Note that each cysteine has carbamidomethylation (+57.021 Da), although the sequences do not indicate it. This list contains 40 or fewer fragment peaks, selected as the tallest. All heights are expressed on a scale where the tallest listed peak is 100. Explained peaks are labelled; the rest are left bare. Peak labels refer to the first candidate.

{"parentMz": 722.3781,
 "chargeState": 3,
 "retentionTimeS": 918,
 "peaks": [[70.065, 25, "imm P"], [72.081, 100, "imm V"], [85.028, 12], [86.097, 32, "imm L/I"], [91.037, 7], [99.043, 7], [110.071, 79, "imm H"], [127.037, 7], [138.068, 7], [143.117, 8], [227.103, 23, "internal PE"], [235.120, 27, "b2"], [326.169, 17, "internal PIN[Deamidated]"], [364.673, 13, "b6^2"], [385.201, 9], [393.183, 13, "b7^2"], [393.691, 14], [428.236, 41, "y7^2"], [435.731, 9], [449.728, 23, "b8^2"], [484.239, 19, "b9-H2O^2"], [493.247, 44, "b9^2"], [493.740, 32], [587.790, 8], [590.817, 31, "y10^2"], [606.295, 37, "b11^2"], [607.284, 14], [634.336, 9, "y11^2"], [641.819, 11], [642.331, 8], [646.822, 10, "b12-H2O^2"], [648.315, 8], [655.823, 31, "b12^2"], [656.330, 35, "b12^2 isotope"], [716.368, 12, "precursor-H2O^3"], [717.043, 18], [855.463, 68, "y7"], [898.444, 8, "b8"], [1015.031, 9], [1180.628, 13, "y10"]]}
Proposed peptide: HPIN[Deamidated]HQGLSPEVPNENLLR (confidence 75%); or HPINHQ[Deamidated]GLSPEVPNENLLR (confidence 15%)
The site of the modification is ambiguous.
Measured neutral mass: 2164.112 Da

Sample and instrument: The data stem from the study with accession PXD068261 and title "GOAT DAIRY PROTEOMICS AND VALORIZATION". The sample analysed here came from Capra hircus. Sample details: strain: Murciano-Granadina; material: mature milk whey; time: full lactation; method: reversed-phase LC-MS/MS, positive mode, Q-TOF. Proteolysis was carried out with trypsin.